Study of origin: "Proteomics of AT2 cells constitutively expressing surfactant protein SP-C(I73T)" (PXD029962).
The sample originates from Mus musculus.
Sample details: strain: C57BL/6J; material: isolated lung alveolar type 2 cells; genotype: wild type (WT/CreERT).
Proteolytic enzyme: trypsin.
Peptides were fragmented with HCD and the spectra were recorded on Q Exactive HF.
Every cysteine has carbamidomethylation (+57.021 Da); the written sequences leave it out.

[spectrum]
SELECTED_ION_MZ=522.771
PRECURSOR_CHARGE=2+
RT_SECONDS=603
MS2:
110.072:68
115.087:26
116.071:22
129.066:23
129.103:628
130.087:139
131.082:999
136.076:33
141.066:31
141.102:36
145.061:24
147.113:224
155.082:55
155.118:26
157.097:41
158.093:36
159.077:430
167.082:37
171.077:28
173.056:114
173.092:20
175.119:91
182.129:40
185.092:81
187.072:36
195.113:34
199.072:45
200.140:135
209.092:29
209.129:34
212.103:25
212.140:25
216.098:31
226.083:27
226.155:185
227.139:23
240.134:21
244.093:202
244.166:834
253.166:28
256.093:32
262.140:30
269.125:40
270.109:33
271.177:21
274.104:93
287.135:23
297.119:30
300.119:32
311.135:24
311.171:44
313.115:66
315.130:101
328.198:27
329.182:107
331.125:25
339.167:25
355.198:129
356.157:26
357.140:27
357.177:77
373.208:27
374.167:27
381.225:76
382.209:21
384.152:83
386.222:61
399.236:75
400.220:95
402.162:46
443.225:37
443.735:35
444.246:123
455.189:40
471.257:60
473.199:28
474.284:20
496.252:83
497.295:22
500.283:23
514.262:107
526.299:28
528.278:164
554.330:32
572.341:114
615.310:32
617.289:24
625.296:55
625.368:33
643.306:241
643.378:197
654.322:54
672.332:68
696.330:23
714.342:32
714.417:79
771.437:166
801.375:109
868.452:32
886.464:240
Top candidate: SADGAAKAEPK, 99%
PTMs: none | Formula: C43H73N13O17 | Calculated mass: 1043.5247 Da | Intensity explained: 74% | Backbone bonds with an ion: 9 of 10 | Source protein: Non-histone chromosomal protein HMG-14 (Hmgn1, P18608) | Position in protein: 7-17 | Peptide ends: one end was not made by the enzyme
Fragment annotation: 131.082 a(2); 244.166 y(2); 129.103 y(1)-H2O; 159.077 b(2); 886.464 y(9); 147.113 y(1); 244.093 ADG internal; 643.378 y(6); 226.155 y(2)-H2O; 771.437 y(8); 130.087 y(1)-NH3; 200.140 AK internal; 355.198 y(3)-H2O; 444.246 y(4); 173.056 DG internal; 572.341 y(5); 801.375 b(9); 329.182 KAE internal; 514.262 parent-NH3(2+); 315.130 ADGA internal; 400.220 AKAE internal; 274.104 b(3); 384.152 b(5)-H2O; 714.417 y(7); 672.332 b(8); 313.115 b(4)-H2O; 386.222 y(8)(2+); 654.322 b(8)-H2O; 402.162 b(5); 311.171 KAE-H2O internal; 455.189 b(6)-H2O; 187.072 AD internal; 443.735 y(9)(2+); 625.368 y(6)-H2O; 868.452 y(9)-H2O; 256.093 b(3)-H2O; 554.330 y(5)-H2O; 141.066 b(2)-H2O; 473.199 b(6); 374.167 a(5); 328.198 GAAK internal; 373.208 y(3); 331.125 b(4); 145.061 DG-CO internal; 227.139 y(2)-NH3; 129.066 GA internal; 271.177 AAK internal